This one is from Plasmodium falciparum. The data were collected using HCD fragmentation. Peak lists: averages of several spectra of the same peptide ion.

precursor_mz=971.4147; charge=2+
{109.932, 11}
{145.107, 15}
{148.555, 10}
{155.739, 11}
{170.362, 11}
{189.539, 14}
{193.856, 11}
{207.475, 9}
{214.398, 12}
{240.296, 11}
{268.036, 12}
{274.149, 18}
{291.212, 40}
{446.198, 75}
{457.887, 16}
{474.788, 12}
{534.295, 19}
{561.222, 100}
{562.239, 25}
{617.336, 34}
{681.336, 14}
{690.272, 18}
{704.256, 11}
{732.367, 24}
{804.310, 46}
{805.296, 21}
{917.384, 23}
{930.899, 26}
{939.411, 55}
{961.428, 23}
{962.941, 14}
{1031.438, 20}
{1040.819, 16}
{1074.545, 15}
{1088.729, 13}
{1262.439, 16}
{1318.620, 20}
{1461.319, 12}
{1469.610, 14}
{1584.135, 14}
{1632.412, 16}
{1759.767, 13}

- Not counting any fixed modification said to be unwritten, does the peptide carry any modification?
  Yes, record an iTRAQ 4-plex tag on the N-terminus, oxidation on M11 and an iTRAQ 4-plex tag on K14.

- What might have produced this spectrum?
  [+144.1021]-EGDDENINDDM[+15.9949]NEK[+144.1021]
Match confidence: 99%

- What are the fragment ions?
  145.107 tag ion
274.149 b(1)
291.212 y(1)
446.198 b(3)
534.295 y(3)
561.222 b(4)
617.336 y(4)-CH4SO
681.336 y(4)
690.272 b(5)
732.367 y(5)-CH4SO
804.310 b(6)
917.384 b(7)
939.411 precursor-CH4SO++
961.428 y(7)-CH4SO
1031.438 b(8)

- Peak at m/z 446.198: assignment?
  m/z 446.198 is b(3): the first 3 residues (EGD), charge 1+.